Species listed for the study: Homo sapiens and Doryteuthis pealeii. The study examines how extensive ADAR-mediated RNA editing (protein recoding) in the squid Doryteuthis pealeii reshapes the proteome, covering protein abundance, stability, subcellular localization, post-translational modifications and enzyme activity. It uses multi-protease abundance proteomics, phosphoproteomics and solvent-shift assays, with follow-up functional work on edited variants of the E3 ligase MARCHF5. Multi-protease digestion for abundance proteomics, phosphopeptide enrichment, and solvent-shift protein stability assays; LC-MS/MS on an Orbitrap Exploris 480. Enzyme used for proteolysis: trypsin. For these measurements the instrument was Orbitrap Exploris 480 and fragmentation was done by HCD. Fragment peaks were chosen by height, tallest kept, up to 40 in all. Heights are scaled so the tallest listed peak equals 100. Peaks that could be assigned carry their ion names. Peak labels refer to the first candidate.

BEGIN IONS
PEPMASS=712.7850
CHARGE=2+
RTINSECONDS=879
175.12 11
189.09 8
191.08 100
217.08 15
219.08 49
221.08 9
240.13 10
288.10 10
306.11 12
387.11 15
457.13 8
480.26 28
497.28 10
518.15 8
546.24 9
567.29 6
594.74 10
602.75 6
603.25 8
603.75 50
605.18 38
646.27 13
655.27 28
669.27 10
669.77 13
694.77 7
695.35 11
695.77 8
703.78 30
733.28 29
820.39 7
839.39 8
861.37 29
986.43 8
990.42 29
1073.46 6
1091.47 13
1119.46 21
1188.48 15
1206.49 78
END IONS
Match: unidentified